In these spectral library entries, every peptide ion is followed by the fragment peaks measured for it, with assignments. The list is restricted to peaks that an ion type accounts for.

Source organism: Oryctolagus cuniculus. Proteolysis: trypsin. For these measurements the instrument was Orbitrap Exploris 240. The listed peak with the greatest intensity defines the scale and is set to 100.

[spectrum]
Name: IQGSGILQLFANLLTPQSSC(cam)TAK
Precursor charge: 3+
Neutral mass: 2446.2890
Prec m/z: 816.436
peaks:
1. (1242.6863,5.2) = b12
2. (1092.5328,22.9) = y10
3. (979.4478,44.0) = y9
4. (910.5397,13.7) = b9
5. (893.5178,4.8) = b9-NH3
6. (878.4031,100.0) = y8
7. (860.3900,4.9) = y8-H2O
8. (797.4554,18.4) = b8
9. (781.3625,10.5) = y7
10. (780.4311,6.0) = b8-NH3
11. (764.3300,7.1) = y7-NH3
12. (669.3945,13.2) = b7
13. (653.2907,26.3) = y6
14. (652.3696,4.1) = b7-NH3
15. (566.2661,8.7) = y5
16. (556.3106,15.6) = b6
17. (539.2826,7.0) = b6-NH3
18. (538.2985,4.3) = b6-H2O
19. (528.3130,5.3) = a6
20. (490.2275,5.9) = y9++
21. (479.2310,5.7) = y4
22. (446.2408,4.8) = int(LFAN)
23. (443.2287,5.1) = b5
24. (439.7054,22.3) = y8++
25. (426.1973,9.4) = b5-NH3
26. (415.2344,3.1) = a5
27. (355.2368,5.4) = int(ILQ)
28. (333.1569,7.9) = int(FAN)
29. (319.2011,3.8) = y3
30. (313.1516,4.2) = int(PQS)
31. (299.1722,3.6) = b3
32. (261.1602,5.9) = int(LF)
33. (242.1509,32.3) = b2
34. (228.1334,3.8) = int(NL)
35. (227.1764,5.1) = int(IL)
36. (226.1196,8.5) = int(PQ)
37. (225.1244,9.9) = b2-NH3
38. (218.1511,4.5) = y2
39. (215.1398,7.2) = int(LT)
40. (214.1549,3.9) = a2
41. (201.1236,6.0) = y2-NH3
42. (200.1398,5.3) = y2-H2O
43. (199.1808,8.5) = int(IL-CO)
44. (197.1293,4.2) = int(LT-H2O)
45. (187.1456,3.7) = int(LT-CO)
46. (186.0874,8.5) = int(QG)
47. (171.1128,4.4) = int(GI)
48. (147.1127,14.9) = y1
49. (143.1182,3.6) = int(GI-CO)
50. (133.0436,5.0) = Imm-C(cam)
51. (130.0867,7.9) = y1-NH3
52. (129.1028,9.5) = y1-H2O
53. (120.0808,55.0) = Imm-F
Conf.: 99%

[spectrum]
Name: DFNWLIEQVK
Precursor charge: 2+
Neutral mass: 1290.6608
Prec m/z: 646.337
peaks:
1. (1029.5697,6.8) = y8
2. (915.5361,8.4) = y7
3. (729.4497,25.2) = y6
4. (616.3673,27.9) = y5
5. (563.2310,4.5) = b4
6. (503.2832,17.3) = y4
7. (485.2756,11.4) = y4-H2O
8. (484.2779,5.1) = int(LIEQ)
9. (470.2638,5.4) = int(IEQV)
10. (414.2128,6.8) = int(NWL)
11. (377.1453,11.4) = b3
12. (374.2399,9.2) = y3
13. (371.1947,13.5) = int(IEQ)
14. (356.2279,7.8) = y6-H2O++
15. (300.1725,4.8) = y5-NH3++
16. (263.1034,18.7) = b2
17. (246.1819,9.2) = y2
18. (235.1078,81.2) = a2
19. (229.1554,16.4) = y2-NH3
20. (159.0916,25.7) = Imm-W
21. (147.1129,31.6) = y1
22. (130.0865,18.4) = y1-NH3
23. (129.1025,26.4) = y1-H2O
24. (120.0809,100.0) = Imm-F
Conf.: 99%

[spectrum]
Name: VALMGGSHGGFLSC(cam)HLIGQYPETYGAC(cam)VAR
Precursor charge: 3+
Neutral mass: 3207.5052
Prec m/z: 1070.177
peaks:
1. (1697.8286,6.9) = y15
2. (1584.7523,30.9) = y14
3. (1511.6942,5.0) = b15
4. (1471.6660,62.2) = y13
5. (1463.1611,3.9) = y27++
6. (1454.6515,8.9) = y13-NH3
7. (1414.6486,11.0) = y12
8. (1397.6448,12.9) = y26++
9. (1374.6260,18.7) = b14
10. (1356.6294,6.2) = b14-H2O
11. (1340.6273,3.4) = y24++
12. (1297.0930,3.2) = y23++
13. (1286.5844,32.4) = y11
14. (1228.5659,6.5) = y22++
15. (1214.5912,6.7) = b13
16. (1196.5889,3.8) = b13-H2O
17. (1127.5764,10.3) = b12
18. (1123.5203,100.0) = y10
19. (1064.5093,3.6) = parent-NH3+++
20. (1043.5156,3.8) = b20++
21. (1026.4838,6.8) = y9
22. (1014.4875,9.2) = b11
23. (961.9780,9.9) = b19++
24. (897.9401,4.6) = b18++
25. (897.4256,15.8) = y8
26. (869.4353,13.9) = b17++
27. (867.4147,3.4) = b10
28. (812.8878,22.9) = b16++
29. (810.3902,3.6) = b9
30. (796.3755,9.5) = y7
31. (756.3468,39.2) = b15++
32. (753.3661,6.2) = b8
33. (747.3396,4.5) = b15-H2O++
34. (725.3719,4.2) = a8
35. (633.3123,10.9) = y6
36. (562.2675,4.4) = y10++
37. (284.1967,25.2) = b3
38. (251.1520,3.5) = int(HL)
39. (246.1567,3.8) = y2
40. (175.1188,12.6) = y1
41. (171.1127,25.3) = b2
42. (143.1178,6.4) = a2
43. (136.0759,4.7) = Imm-Y
44. (133.0432,6.6) = Imm-C(cam)
45. (120.0812,3.2) = Imm-F
46. (110.0712,61.0) = Imm-H
Conf.: 99%

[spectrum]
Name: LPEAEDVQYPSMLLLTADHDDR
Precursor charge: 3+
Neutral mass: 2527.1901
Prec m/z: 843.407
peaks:
1. (1483.7234,44.9) = y13
2. (1229.5658,22.8) = b11
3. (1168.5968,31.3) = y10
4. (1055.5126,62.0) = y9
5. (942.4346,72.1) = y8
6. (882.4263,48.9) = b8
7. (829.3443,89.7) = y7
8. (754.3660,21.8) = b7
9. (728.2941,47.5) = y6
10. (657.2579,22.2) = y5
11. (655.2995,18.9) = b6
12. (641.2830,17.0) = int(PEAEDV)
13. (542.2231,84.8) = y4
14. (525.1996,22.4) = y4-NH3
15. (427.1837,18.0) = int(PEAE)
16. (415.1813,16.4) = y7++
17. (316.1301,16.2) = int(PSM)
18. (298.1395,18.9) = int(PEA)
19. (290.1457,46.7) = y2
20. (211.1445,25.0) = b2
21. (183.1499,21.4) = a2
22. (175.1191,95.8) = y1
23. (158.0928,15.2) = y1-NH3
24. (136.0757,100.0) = Imm-Y
25. (110.0714,85.7) = Imm-H
Conf.: 99%